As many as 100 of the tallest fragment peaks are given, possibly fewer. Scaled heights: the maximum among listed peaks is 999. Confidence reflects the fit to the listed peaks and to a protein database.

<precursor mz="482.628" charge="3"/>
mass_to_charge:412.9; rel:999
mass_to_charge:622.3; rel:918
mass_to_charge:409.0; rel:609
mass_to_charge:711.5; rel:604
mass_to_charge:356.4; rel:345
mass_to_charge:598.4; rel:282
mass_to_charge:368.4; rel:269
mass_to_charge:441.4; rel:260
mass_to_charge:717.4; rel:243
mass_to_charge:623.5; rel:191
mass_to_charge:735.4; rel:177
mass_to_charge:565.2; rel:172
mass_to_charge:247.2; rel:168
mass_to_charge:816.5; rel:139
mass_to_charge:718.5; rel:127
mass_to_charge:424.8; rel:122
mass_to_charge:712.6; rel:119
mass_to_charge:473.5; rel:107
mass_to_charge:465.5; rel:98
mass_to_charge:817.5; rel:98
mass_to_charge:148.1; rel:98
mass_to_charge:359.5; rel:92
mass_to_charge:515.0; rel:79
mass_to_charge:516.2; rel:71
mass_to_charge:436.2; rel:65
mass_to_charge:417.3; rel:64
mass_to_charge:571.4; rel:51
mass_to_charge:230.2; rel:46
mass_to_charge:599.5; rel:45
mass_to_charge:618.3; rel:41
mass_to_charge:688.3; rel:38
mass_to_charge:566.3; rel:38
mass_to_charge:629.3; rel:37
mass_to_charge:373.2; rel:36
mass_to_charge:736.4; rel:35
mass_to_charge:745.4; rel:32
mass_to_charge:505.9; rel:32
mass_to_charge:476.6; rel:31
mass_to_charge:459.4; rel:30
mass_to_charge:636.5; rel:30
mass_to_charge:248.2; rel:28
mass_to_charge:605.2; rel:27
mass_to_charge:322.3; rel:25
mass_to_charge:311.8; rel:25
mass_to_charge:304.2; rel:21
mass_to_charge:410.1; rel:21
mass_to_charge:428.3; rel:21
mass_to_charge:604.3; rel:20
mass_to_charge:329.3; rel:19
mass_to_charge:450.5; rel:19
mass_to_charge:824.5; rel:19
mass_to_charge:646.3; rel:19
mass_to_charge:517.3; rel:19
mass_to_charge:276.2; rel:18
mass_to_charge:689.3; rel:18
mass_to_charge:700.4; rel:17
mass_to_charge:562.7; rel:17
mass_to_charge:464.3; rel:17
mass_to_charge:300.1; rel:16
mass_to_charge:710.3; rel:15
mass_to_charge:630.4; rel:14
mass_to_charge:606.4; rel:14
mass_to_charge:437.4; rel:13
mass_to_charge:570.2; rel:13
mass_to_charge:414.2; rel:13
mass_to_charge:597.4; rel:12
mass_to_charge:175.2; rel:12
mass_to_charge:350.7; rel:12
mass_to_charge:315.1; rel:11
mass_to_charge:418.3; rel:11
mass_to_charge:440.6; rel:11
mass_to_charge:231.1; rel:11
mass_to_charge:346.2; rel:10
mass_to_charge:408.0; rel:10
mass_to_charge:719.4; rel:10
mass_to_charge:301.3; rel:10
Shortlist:
1. (+229.16)-VVGILLGENFR	0.99
Mods: a TMT 6/10/11-plex tag on the N-terminus
Explained intensity: 64%
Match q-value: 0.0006
Residues whose order the peaks leave open: V1-V2, G3-I4, N9-F10
Peaks accounted for: 304.2: y2-18; 311.8: y5^2; 356.4: b5^2; 368.4: y6^2; 412.9: b6^2; 424.8: y7^2; 428.3: b2; 436.2: y3; 437.4: y3 M+1; 441.4: b7^2; 505.9: b8^2; 565.2: y4; 566.3: y4 M+1; 598.4: b4; 599.5: b4 M+1; 604.3: y5-18; 605.2: y5-17; 606.4: y5-17 M+1; 622.3: y5; 623.5: y5 M+1; 636.5: b10^2; 711.5: b5; 712.6: b5 M+1; 735.4: y6; 736.4: y6 M+1

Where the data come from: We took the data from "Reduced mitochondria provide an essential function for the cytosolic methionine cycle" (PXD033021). The sample under study is from Paratrimastix pyriformis. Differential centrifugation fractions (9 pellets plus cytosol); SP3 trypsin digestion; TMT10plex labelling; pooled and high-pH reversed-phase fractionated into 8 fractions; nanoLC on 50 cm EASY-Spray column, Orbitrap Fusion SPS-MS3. Digestion was done with trypsin. These are CID spectra acquired on Orbitrap Fusion. Fragment masses are of low resolution, good to about 0.5 m/z.